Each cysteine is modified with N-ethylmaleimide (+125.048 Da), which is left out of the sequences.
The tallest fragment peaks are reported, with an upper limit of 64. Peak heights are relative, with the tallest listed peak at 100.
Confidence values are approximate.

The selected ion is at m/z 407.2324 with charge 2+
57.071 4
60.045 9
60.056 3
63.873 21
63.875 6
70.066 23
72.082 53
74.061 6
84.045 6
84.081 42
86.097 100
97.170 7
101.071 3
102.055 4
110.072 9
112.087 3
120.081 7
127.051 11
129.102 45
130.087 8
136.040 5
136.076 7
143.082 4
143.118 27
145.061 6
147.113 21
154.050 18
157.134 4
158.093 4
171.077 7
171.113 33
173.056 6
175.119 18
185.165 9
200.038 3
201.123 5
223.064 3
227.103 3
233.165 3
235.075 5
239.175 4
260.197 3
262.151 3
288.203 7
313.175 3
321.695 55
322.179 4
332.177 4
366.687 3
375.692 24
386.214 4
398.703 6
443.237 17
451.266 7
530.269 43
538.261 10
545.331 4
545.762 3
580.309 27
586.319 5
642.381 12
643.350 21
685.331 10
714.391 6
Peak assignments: imm L/I (86.097), imm V (72.082), y5 (530.269), b2 (171.113), a2 (143.118), imm P (70.066), y6 (643.350), y1 (175.119), y4 (443.237), internal-SG-H2O (127.051), imm S (60.045), internal-SG (145.061), y7 (714.391), internal-IS (201.123), y3 (386.214), y6^2+ (322.179), y1-NH3 (158.093), imm R-NH3 (112.087), y6-H2O^2+ (313.175)
Proposed sequence: VAISGPNR - secure
PTMs: none
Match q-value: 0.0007
Taxon: Drosophila melanogaster
Neutral mass: 812.450 Da
Order not fixed by the main ion series: P6-N7

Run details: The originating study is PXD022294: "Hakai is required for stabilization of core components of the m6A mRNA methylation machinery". Sample species: Drosophila melanogaster. Experimental condition: strain: S2R+; material: cells; genotype: control knockdown (lacZ dsRNA). Enzyme used for proteolysis: trypsin. Spectra were recorded on Q Exactive Plus using HCD fragmentation.